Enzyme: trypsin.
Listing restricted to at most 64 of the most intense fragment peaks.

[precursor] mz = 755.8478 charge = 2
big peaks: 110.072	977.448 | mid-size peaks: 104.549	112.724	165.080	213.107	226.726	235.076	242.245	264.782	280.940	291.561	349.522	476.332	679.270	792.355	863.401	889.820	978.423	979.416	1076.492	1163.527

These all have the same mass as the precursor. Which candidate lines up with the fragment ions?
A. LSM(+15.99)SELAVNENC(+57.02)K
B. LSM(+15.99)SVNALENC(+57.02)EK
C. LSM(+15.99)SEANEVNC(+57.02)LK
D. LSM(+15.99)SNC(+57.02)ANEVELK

LSM(+15.99)SVNALENC(+57.02)EK, candidate B. Matched b and y ions per candidate: 2 for A, 6 for B, 2 for C and 2 for D.

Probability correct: 99%
Peak labels: 679.270 = y5; 792.355 = y6; 863.401 = y7; 977.448 = y8; 1076.492 = y9; 1163.527 = y10; 235.076 = int(SM(+15.99))